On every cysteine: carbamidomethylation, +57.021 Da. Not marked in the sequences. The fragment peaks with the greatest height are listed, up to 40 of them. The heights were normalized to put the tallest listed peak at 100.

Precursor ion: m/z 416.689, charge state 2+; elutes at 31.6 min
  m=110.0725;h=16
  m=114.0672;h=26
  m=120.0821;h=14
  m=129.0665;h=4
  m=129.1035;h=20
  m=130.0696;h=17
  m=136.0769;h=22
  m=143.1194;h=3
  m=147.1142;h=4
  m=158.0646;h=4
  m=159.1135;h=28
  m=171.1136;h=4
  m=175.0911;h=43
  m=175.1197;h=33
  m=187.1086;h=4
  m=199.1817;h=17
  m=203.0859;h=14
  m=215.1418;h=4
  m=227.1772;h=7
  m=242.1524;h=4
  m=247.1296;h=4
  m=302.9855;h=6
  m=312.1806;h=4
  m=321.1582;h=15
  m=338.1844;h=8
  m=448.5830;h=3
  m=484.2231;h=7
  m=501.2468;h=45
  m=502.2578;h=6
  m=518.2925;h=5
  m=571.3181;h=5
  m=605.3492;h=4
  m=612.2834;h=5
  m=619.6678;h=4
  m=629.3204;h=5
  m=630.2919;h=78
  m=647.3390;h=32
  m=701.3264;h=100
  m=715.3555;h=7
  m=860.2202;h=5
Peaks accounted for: 175.1197 -> y_1, 338.1844 -> y_2, 501.2468 -> y_3, 630.2919 -> y_4, 701.3264 -> y_5, 203.0859 -> b_2, 321.1582 -> y_2-NH3, 484.2231 -> y_3-NH3, 612.2834 -> y_4-H2O, 175.0911 -> a_2, 136.0769 -> imm Y
Interpretation: MAEYYR (0.99)
Modified residues: none | Formula: C37H53N9O11S | Calculated mass: 831.3585 Da | Protein: Mediator of RNA polymerase II transcription subunit 12 (MED12, Q93074) | Protein positions: 201-206 | Species: Homo sapiens | Order not fixed by the main ion series: none

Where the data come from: The biological source of the sample is Homo sapiens. The peptides come from proteins digested with trypsin. Acquired with HCD fragmentation.